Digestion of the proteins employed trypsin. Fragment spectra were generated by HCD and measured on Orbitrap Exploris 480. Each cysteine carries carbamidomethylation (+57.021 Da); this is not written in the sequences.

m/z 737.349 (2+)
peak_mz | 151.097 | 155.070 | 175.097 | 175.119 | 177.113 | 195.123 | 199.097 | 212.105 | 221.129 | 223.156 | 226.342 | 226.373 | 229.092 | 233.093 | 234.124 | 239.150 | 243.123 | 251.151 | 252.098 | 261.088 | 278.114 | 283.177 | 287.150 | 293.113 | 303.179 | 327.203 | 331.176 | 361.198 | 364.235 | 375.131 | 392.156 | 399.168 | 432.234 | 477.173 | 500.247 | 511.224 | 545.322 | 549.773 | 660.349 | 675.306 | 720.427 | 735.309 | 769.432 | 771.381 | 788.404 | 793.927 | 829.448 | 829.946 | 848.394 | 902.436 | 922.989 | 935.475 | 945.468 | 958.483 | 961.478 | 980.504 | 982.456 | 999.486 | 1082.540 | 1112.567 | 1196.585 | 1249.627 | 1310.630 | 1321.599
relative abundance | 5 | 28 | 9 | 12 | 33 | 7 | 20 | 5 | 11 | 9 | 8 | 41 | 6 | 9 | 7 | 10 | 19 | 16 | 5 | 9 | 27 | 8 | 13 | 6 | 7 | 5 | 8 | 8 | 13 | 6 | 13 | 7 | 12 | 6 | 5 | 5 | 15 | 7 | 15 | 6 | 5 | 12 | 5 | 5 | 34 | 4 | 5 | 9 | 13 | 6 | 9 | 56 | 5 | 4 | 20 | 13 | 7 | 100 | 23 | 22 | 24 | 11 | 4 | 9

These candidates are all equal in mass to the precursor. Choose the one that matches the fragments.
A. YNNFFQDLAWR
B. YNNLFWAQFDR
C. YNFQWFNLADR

A (YNNFFQDLAWR). Ion types: b and y; matched: 12 for A, 6 for B and 4 for C.

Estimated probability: 0.99
Peak annotations: y(1) 175.119, y(2) 361.198, y(3) 432.234, y(4) 545.322, y(5) 660.349, y(6) 788.404, y(7) 935.475, y(8) 1082.540, y(9) 1196.585, y(10) 1310.630, b(2) 278.114, b(3) 392.156, y(6)-17 771.381, b(2)-17 261.088, b(3)-17 375.131